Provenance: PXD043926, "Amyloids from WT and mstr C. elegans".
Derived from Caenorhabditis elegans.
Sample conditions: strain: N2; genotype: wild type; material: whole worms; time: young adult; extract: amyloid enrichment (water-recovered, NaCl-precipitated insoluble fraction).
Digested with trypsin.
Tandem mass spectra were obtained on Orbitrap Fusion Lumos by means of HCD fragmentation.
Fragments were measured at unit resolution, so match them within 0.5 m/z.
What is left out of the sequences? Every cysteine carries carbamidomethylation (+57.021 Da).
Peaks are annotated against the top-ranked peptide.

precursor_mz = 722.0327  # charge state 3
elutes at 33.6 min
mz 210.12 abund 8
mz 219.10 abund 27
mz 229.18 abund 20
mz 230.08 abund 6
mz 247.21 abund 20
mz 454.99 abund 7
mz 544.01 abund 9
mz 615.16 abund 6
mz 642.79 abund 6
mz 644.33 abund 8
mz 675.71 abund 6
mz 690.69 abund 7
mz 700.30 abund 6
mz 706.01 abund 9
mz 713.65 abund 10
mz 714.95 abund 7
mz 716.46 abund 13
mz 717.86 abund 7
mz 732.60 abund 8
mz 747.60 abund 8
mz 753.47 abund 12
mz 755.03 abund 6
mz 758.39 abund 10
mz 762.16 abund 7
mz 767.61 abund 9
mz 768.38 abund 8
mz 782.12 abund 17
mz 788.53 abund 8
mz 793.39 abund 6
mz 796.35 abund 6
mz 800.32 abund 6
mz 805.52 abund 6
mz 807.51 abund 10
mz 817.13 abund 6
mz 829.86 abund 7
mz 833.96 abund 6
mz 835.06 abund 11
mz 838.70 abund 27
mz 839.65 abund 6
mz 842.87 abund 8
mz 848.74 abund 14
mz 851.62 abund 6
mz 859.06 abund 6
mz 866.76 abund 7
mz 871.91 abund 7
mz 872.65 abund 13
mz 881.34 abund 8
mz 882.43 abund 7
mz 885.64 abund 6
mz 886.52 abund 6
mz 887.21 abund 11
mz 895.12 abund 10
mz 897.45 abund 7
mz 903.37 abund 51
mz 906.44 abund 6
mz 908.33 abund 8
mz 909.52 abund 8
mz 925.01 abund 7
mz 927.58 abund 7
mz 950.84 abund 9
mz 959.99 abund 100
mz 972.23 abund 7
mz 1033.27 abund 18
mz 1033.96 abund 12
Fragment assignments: y5 at 644.33 | y6 +Y at 807.51 | y7 +T at 908.33 | y14^2+ at 838.70 | y15^2+ +E at 903.37 | y17^2+ +FL at 1033.27 | b2 +VF at 247.21 | b9^2+ at 544.01 | b2-H2O at 229.18 | a2 at 219.10
Peptide call: VFLENVIRDAVTYCEHAK
Probability: 99%
Modified residues: only the fixed ones
Chemical formula: C96H150N26O29S
Calculated monoisotopic mass: 2163.0783 Da
Bond coverage: 8 of 17
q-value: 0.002
From protein: Histone H4 (his-1, P62784)
Protein's organism: Caenorhabditis elegans
Measured neutral mass: 2163.076 Da